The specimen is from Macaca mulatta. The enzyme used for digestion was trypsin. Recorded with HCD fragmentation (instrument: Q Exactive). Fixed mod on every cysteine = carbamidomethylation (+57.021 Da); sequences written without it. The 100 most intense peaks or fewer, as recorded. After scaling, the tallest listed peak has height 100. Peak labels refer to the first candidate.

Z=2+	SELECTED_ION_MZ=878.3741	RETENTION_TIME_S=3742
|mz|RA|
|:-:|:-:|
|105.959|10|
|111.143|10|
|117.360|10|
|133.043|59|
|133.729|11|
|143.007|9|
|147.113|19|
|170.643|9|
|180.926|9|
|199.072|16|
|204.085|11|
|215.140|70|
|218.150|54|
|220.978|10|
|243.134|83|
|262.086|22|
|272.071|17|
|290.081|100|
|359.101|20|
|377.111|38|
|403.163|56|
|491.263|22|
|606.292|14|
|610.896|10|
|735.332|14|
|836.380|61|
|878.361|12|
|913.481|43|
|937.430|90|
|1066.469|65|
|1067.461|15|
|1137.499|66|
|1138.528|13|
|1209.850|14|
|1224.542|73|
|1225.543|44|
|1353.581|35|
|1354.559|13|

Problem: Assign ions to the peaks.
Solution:
- int EC, 290.081
- y8, 937.430
- b2, 243.134
- y11, 1224.542
- a2, 215.140
- y10, 1137.499
- y9, 1066.469
- y7, 836.380
- immonium C(cam), 133.043
- b3, 403.163
- y2, 218.150
- y11+i, 1225.543
- int CES, 377.111
- y12, 1353.581
- int EC-CO, 262.086
- y4, 491.263
- int CES-H2O, 359.101
- y1, 147.113
- int EC-H2O, 272.071
- y6, 735.332
- y5, 606.292

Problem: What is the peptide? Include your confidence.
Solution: IECESAETTEDCIAK
Confidence: 99%
Could also be: none